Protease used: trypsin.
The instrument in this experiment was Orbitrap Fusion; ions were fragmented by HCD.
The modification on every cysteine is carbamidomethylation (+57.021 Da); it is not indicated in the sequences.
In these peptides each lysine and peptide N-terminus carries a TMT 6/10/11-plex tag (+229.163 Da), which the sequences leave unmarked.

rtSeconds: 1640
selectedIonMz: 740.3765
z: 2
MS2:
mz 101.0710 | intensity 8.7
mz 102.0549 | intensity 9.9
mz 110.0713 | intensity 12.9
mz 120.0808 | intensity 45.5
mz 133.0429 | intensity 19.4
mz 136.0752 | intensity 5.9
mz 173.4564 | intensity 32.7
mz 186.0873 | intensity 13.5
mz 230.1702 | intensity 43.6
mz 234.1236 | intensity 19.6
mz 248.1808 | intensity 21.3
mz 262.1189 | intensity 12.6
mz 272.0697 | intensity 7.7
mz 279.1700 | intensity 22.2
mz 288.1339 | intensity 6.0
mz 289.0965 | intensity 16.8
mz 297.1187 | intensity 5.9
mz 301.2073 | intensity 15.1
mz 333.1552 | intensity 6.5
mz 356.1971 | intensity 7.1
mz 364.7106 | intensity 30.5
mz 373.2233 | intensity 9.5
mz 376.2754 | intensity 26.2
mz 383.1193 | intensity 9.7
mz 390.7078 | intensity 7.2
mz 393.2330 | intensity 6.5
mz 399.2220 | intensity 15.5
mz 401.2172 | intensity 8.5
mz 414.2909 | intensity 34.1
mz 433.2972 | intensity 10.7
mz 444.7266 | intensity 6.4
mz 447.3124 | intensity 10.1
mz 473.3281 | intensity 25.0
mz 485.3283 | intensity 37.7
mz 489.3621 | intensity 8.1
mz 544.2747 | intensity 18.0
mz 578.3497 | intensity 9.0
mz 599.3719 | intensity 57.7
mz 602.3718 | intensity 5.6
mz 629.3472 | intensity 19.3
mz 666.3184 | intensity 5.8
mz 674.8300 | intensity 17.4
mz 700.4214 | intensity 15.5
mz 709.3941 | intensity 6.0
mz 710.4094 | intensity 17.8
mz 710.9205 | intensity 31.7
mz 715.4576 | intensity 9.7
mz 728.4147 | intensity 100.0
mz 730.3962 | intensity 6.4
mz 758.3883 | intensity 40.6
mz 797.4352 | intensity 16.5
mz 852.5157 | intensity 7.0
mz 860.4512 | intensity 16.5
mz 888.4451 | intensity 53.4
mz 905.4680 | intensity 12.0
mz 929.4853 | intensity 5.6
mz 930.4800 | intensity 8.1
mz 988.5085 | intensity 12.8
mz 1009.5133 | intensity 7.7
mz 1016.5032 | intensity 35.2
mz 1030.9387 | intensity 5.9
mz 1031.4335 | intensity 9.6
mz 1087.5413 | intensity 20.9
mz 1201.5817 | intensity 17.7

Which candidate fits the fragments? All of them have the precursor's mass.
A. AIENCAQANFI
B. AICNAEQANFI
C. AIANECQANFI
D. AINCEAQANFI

The peptide is AIANECQANFI (C).

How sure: 99%
Fragment assignments:
| m/z | ion |
|---|---|
| 101.0710 | immonium Q |
| 102.0549 | immonium E |
| 120.0808 | immonium F |
| 133.0429 | immonium C(cam) |
| 230.1702 | intact tag |
| 279.1700 | y2 |
| 301.2073 | b1 |
| 333.1552 | int(ANF) |
| 414.2909 | b2 |
| 485.3283 | b3 |
| 599.3719 | b4 |
| 700.4214 | a5 |
| 710.4094 | b5-H2O |
| 728.4147 | b5 |
| 860.4512 | a6 |
| 888.4451 | b6 |
| 988.5085 | a7 |
| 1016.5032 | b7 |
| 1087.5413 | b8 |
| 1201.5817 | b9 |